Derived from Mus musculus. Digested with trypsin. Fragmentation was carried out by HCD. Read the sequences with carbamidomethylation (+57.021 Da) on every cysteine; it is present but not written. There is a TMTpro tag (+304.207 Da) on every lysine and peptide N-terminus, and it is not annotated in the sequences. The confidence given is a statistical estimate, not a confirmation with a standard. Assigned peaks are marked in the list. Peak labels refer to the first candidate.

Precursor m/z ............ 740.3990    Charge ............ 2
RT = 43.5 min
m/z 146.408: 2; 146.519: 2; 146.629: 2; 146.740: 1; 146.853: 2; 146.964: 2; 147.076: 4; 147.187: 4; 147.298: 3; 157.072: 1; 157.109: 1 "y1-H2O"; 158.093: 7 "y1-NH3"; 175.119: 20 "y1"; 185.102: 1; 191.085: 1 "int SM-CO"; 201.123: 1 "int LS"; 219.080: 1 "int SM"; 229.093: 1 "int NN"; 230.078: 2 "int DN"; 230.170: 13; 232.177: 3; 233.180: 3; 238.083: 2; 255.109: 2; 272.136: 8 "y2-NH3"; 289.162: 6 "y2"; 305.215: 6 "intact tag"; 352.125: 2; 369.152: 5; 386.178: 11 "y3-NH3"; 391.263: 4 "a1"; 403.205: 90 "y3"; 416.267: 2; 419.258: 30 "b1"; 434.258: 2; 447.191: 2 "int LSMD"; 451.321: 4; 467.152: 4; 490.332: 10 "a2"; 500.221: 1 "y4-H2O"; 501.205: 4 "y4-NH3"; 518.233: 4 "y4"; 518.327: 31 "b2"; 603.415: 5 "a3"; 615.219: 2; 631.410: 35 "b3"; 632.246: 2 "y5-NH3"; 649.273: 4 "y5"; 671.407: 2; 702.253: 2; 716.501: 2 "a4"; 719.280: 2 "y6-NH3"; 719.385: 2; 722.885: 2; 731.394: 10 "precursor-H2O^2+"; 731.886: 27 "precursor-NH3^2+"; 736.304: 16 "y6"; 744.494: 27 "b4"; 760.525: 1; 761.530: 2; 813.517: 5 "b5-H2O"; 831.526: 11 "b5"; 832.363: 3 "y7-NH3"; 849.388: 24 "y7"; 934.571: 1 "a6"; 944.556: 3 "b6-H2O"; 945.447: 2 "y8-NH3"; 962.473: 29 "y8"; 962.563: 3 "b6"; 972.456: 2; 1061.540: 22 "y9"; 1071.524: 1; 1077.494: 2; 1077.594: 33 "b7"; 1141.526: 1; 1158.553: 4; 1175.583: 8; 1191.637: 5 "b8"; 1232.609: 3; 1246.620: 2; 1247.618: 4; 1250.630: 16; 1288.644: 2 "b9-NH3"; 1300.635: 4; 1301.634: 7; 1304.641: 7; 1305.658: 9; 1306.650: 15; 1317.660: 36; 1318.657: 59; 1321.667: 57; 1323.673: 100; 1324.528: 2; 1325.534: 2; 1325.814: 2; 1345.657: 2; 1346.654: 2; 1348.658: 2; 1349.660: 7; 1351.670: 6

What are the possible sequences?
NVILSMDNNR
Confidence: secure

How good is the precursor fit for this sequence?
The error is -0.1 ppm relative to the theoretical m/z of 740.3991.